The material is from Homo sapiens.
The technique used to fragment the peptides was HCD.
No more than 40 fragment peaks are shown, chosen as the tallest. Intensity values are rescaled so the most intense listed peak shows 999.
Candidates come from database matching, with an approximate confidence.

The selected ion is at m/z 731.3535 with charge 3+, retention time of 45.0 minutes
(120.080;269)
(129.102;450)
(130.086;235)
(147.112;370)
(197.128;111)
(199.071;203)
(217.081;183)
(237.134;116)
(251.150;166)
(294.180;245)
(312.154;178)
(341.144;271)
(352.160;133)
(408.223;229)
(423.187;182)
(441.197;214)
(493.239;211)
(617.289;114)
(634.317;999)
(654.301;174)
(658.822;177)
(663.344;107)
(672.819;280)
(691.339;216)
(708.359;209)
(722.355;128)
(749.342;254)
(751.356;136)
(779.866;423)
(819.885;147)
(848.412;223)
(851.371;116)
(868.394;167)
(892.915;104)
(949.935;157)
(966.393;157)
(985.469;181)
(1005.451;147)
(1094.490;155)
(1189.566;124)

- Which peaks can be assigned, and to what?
  147.112  y1
294.180  y2
408.223  y3
634.317  y5
749.342  y6
848.412  y7
985.469  y8
493.239  y8^2
751.356  y12^2
819.885  y13^2
312.154  b3
441.197  b4
691.339  b6
851.371  b7
966.393  b8
1094.490  b9
672.819  b11^2
722.355  b12^2
779.866  b13^2
892.915  b15^2
949.935  b16^2
129.102  y1-18
130.086  y1-17
617.289  y5-17
423.187  b4-18
1189.566  b10-18
197.128  a2
663.344  a6
199.071  internal-SE-18
217.081  internal-SE
237.134  internal-HV
251.150  internal-LH
341.144  internal-PEN
352.160  internal-HVD
120.080  Imm-F

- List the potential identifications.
  (pyro)-QLSELHC(cam)DKLHVDPENFK
Reliability: 0.99

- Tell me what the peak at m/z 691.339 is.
  The peak at m/z 691.339 comes from b6, that is, the first 6 residues (QLSELH), charge 1+.

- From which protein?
  Hemoglobin subunit gamma-2 (HBG2, P69892), residues 88 to 105 (not unique: other genes encoding it, 1).

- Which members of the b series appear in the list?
  b3, b4, b6, b7, b8, b9, b11, b12, b13, b15 and b16.

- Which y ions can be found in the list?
  y1, y2, y3, y5, y6, y7, y8, y12 and y13.